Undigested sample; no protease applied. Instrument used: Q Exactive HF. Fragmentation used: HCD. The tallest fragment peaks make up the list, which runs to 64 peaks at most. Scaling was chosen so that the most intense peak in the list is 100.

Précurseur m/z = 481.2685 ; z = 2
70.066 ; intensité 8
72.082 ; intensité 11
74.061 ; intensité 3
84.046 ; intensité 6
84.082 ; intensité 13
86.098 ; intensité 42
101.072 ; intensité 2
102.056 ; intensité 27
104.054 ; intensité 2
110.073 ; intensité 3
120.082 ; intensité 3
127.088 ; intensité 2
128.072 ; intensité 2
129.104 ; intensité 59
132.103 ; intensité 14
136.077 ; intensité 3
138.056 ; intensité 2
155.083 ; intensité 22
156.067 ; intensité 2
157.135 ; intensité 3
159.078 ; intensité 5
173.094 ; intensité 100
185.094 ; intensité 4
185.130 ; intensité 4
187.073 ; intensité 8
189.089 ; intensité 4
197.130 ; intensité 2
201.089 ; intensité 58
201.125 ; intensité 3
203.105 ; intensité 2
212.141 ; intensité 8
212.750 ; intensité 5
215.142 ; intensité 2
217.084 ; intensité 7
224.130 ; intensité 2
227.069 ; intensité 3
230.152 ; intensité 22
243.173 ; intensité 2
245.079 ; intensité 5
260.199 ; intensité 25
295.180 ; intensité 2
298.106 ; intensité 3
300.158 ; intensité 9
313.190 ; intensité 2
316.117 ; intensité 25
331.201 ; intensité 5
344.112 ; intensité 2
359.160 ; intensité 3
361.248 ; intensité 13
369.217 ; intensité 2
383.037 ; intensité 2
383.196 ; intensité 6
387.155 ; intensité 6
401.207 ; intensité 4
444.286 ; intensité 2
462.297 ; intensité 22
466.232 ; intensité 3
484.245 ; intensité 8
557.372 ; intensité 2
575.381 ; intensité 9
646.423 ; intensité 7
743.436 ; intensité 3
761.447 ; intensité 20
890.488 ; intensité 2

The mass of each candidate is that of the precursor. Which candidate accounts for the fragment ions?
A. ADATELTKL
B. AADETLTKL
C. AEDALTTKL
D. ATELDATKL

C. Matched b and y ions per candidate: 6 for A, 6 for B, 11 for C and 5 for D.

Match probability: 99%
What each peak is: 132.103 -> y1+, 260.199 -> y2+, 361.248 -> y3+, 462.297 -> y4+, 575.381 -> y5+, 646.423 -> y6+, 761.447 -> y7+, 890.488 -> y8+, 201.089 -> b2+, 316.117 -> b3+, 387.155 -> b4+, 243.173 -> y2-NH3+, 444.286 -> y4-H2O+, 557.372 -> y5-H2O+, 743.436 -> y7-H2O+, 298.106 -> b3-H2O+, 173.094 -> a2+, 359.160 -> a4+, 157.135 -> int AL-CO, 159.078 -> int DA-CO, 185.094 -> int TT-H2O, 185.130 -> int AL, 187.073 -> int DA, 197.130 -> int LT-H2O, 203.105 -> int TT, 212.141 -> int TK-H2O, 215.142 -> int LT, 217.084 -> int ED-CO, 227.069 -> int ED-H2O, 230.152 -> int TK, 245.079 -> int ED, 300.158 -> int DAL, 313.190 -> int TTK-H2O, 331.201 -> int TTK, 401.207 -> int DALT, 74.061 -> imm(T), 84.046 -> imm(E-H2O), 84.082 -> imm(K-NH3), 86.098 -> imm(L/I), 102.056 -> imm(E)